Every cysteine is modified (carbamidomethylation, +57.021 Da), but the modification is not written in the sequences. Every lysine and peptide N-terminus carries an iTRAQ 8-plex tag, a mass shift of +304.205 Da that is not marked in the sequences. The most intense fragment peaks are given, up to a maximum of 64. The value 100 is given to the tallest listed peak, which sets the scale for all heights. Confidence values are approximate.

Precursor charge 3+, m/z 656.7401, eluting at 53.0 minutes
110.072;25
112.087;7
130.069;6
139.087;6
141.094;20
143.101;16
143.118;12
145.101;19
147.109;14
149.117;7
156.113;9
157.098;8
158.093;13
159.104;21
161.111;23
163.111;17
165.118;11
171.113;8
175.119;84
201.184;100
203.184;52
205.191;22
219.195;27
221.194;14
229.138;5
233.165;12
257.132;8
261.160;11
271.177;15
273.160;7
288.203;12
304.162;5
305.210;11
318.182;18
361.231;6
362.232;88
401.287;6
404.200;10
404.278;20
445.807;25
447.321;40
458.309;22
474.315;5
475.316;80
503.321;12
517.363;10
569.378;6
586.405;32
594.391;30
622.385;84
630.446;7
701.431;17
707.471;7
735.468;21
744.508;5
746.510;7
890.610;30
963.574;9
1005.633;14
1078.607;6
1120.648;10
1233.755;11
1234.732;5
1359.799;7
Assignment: GLFIIDDKGILR
Estimated probability: 65%
Also possible: GLFLIDDKGILR - 30%
The sequence fits with Ile and with Leu.
Annotated peaks, taking the likeliest candidate:
mz,ion
362.232,b1
622.385,b3
175.119,y1
475.316,b2
447.321,a2
890.610,y5
594.391,a3
445.807,y5^2
458.309,y4
735.468,b4
271.177,y2-NH3
1005.633,y6
158.093,y1-NH3
233.165,internal LF-CO
288.203,y2
143.118,internal GI-CO
503.321,y6^2
305.210,intact tag
1233.755,y8
261.160,internal LF
1120.648,y7
963.574,b6
171.113,internal GI
112.087,imm. R-NH3
707.471,a4
401.287,y3
1078.607,b7

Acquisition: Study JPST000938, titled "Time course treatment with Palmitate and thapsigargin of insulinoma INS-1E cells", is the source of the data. Species sampled: Rattus rattus. Sample details: material: INS-1E insulinoma cells; strain: INS-1E. Digest: trypsin. Acquisition: HCD on LTQ Orbitrap Velos.